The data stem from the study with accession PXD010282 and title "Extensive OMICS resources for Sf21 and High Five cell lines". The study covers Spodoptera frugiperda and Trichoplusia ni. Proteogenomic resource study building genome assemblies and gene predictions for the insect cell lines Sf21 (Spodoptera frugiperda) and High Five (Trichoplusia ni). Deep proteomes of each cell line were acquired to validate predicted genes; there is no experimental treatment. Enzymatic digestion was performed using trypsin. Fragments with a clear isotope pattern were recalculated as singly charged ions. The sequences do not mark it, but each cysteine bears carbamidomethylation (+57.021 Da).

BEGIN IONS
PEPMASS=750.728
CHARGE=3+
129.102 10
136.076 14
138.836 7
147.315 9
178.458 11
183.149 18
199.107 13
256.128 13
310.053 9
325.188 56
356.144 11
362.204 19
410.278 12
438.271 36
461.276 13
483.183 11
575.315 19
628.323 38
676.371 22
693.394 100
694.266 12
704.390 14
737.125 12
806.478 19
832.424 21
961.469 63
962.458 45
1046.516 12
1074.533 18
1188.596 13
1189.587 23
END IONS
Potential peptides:
#1 PINLPSAIQQNIEEQNVNTK: 99%
Modifications: none
Elemental formula: C96H160N28O34
Matched intensity: 63%
Taxon: Trichoplusia ni
Neutral mass: 2249.162 Da
Order not shown by the fragments: P1-N3, P5-A7, N11-I12, E14-Q15, N18-K20
Annotation:
m/z 129.102: y1-H2O
m/z 183.149: a2
m/z 256.128: internal PSA
m/z 325.188: b3
m/z 362.204: y3
m/z 410.278: a4
m/z 438.271: b4
m/z 461.276: y4
m/z 575.315: y5
m/z 676.371: b7-NH3
m/z 693.394: b7
m/z 806.478: b8
m/z 832.424: y7
m/z 961.469: y8
m/z 1188.596: y10